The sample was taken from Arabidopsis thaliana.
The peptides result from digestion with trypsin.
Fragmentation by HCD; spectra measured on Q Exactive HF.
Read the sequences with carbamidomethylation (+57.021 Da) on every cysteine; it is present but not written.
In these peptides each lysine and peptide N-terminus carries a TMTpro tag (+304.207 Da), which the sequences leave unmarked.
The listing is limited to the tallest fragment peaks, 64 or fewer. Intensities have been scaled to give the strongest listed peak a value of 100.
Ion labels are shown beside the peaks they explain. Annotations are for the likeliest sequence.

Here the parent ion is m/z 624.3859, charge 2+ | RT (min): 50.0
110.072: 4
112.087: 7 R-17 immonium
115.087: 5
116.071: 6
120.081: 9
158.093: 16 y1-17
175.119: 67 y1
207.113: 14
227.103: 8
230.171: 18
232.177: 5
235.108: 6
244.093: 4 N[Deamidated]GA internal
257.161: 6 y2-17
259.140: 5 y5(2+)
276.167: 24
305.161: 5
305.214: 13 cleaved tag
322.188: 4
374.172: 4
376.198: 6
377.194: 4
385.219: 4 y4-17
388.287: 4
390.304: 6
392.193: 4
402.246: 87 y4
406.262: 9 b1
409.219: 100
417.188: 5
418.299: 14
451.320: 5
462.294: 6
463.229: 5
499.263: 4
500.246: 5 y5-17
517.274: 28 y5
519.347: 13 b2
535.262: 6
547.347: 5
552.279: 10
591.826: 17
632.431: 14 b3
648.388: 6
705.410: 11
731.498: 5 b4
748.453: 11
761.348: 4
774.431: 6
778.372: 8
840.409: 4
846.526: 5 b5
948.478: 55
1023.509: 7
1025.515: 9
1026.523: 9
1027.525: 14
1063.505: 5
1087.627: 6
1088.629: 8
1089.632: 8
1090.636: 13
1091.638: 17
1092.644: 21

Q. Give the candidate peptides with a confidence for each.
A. TILVN[Deamidated]GAVR
Confidence in the match: near certain

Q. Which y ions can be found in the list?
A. y1, y4 and y5.

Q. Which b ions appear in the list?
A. b1, b2, b3, b4 and b5.

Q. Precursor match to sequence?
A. The calculated m/z is 624.3858, so the error is +0.2 ppm.

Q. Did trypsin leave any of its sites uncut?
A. Zero missed sites.